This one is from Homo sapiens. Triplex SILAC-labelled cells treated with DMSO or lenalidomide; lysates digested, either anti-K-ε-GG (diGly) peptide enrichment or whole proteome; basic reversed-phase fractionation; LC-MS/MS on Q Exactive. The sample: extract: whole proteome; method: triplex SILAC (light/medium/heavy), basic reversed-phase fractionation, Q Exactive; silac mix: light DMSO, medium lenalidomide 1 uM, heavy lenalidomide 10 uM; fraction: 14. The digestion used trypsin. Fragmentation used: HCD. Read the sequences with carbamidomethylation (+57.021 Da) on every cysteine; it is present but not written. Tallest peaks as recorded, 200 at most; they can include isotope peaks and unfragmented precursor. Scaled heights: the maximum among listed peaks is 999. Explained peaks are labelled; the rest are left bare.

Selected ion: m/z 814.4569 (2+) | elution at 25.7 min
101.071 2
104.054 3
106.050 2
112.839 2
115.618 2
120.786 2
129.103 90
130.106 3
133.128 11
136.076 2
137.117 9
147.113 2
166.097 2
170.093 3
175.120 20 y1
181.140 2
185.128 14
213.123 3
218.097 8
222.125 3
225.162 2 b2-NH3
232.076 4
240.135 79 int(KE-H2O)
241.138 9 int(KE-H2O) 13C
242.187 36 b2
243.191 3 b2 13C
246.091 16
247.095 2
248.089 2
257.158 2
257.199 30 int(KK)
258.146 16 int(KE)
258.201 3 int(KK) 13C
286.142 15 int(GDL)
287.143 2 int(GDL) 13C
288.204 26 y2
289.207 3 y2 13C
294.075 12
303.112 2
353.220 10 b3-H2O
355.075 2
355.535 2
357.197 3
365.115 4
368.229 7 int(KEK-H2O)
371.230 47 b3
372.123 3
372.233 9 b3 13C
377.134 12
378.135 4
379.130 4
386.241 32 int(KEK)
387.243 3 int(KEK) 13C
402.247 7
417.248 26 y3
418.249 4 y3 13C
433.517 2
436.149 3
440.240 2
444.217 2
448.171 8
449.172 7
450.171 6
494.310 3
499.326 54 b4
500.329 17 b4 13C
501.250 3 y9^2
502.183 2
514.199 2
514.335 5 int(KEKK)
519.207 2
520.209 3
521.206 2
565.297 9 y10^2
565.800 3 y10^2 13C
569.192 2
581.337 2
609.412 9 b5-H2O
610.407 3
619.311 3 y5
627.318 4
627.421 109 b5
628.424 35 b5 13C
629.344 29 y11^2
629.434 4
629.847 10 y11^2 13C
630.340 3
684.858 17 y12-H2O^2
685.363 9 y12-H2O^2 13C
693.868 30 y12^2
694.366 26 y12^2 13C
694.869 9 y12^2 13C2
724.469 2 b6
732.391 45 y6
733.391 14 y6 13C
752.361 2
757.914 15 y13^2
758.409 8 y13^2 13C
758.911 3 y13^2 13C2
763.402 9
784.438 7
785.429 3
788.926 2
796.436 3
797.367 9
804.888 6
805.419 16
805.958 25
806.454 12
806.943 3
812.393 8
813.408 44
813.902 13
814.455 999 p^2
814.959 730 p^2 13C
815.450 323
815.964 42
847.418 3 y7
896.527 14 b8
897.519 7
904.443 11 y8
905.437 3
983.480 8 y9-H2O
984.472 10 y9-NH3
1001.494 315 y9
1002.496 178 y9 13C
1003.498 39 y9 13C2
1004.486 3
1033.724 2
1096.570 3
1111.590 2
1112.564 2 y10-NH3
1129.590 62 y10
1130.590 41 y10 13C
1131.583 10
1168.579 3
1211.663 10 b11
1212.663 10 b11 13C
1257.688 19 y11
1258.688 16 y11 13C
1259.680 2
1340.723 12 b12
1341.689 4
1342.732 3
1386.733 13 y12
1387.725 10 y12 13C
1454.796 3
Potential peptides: {"LKEKKPGDLSDELR": "99%"}
Monoisotopic mass: 1626.8941 Da | Share of listed intensity explained: 79% | Taxon: Homo sapiens | Neutral mass: 1626.899 Da